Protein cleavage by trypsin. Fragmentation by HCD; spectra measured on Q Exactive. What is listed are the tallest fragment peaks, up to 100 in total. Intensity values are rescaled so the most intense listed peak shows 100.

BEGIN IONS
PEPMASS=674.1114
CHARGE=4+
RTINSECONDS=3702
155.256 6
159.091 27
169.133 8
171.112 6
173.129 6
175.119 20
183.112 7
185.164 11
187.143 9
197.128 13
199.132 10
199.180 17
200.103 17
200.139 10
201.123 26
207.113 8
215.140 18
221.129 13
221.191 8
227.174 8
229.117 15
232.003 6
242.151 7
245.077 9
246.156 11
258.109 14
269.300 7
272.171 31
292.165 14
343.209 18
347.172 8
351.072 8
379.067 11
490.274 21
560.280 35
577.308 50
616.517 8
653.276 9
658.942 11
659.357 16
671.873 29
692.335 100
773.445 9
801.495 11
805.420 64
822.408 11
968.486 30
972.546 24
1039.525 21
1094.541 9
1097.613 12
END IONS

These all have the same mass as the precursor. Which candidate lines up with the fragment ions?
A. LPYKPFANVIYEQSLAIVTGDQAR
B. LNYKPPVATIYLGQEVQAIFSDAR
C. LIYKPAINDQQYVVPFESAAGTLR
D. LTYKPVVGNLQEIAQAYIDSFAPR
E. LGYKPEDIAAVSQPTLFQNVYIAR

D = LTYKPVVGNLQEIAQAYIDSFAPR. Count of matched b and y ions: 2 for A, 2 for B, 2 for C, 13 for D and 3 for E.

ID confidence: very strong
What each peak is: {"y(1)": 175.119, "a(2)": 187.143, "b(2)-H2O": 197.128, "internal AQ": 200.103, "internal ID-CO": 201.123, "b(2)": 215.140, "internal ID": 229.117, "internal LQ": 242.151, "internal QE": 258.109, "y(2)": 272.171, "internal YK": 292.165, "y(3)": 343.209, "y(4)": 490.274, "y(5)-NH3": 560.280, "y(5)": 577.308, "b(12)++": 671.873, "y(6)": 692.335, "b(7)": 801.495, "y(7)": 805.420, "y(8)": 968.486, "b(9)": 972.546, "y(9)": 1039.525}